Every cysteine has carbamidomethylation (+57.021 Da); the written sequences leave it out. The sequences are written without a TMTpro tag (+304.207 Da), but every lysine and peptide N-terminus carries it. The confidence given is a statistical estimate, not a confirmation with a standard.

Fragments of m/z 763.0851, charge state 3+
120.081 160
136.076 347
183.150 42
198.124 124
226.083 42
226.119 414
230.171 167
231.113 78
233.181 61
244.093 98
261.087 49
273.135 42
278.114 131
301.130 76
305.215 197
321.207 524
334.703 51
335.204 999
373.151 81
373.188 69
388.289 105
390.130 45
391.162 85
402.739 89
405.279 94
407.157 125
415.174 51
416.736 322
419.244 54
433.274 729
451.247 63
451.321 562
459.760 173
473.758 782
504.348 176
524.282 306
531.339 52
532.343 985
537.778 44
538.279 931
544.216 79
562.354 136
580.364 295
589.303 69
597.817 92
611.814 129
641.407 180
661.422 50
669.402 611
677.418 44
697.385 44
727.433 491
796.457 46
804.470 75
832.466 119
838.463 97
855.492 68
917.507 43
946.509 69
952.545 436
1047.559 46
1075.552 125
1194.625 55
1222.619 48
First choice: QVHYNEFIPQFEK [0.99]
Molecular formula: C95[13C]14H161N21[15N]4O28; Precursor error: +1.8 ppm; Bond coverage: 12 of 12; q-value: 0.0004; Stretches of unproven order: none
Peaks accounted for: 451.321: y1+, 580.364: y2+, 727.433: y3+, 855.492: y4+, 952.545: y5+, 433.274: b1+, 532.343: b2+, 669.402: b3+, 335.204: b3++, 832.466: b4+, 416.736: b4++, 946.509: b5+, 473.758: b5++, 1075.552: b6+, 538.279: b6++, 1222.619: b7+, 611.814: b7++, 562.354: y2-H2O+, 838.463: y4-NH3+, 419.244: y4-H2O++, 405.279: a1+, 504.348: a2+, 641.407: a3+, 804.470: a4+, 1047.559: a6+, 1194.625: a7+, 198.124: int(PQ-CO), 226.083: int(NE-H2O), 226.119: int(PQ), 244.093: int(NE), 273.135: int(HY-CO), 278.114: int(YN), 301.130: int(HY), 373.151: int(NEF-H2O), 373.188: int(PQF), 391.162: int(NEF), 407.157: int(YNE), 415.174: int(HYN), 544.216: int(HYNE), 120.081: Imm-F, 136.076: Imm-Y, 305.215: whole tag

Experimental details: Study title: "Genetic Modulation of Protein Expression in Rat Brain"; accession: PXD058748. Sample from Rattus norvegicus. Sample conditions: material: whole brain. Digestion was done with trypsin. Instrument: Orbitrap Fusion; fragmentation: HCD.